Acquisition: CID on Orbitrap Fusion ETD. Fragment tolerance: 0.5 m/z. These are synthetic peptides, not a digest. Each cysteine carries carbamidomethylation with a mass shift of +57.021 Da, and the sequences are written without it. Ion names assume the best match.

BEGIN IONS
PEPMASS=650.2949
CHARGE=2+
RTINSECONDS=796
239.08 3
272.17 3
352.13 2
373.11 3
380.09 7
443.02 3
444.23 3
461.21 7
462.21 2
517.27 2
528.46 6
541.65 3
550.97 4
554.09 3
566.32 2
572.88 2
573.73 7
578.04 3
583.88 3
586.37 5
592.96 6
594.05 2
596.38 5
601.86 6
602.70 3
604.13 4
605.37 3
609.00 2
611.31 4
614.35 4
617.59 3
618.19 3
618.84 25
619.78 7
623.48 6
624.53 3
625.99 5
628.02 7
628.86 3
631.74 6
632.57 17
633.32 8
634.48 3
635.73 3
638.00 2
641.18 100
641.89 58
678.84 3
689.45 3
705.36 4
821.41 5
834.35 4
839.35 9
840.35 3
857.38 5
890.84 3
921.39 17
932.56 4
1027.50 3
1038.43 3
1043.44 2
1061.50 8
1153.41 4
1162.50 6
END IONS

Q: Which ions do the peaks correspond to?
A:
461.21: y4
689.45: y6 +LD
932.56: y8 +NE
1061.50: y9 +E
1162.50: y10 +T
239.08: b2 +HT
611.31: b5 +ENE
839.35: b7 +LD
1038.43: b9 +QA
1153.41: b10 +D
1043.44: y9-H2O
821.41: b7-H2O
641.18: prec-H2O++
462.21: y4 isotope
840.35: b7 isotope

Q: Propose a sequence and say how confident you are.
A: HTENELDQADK (firm)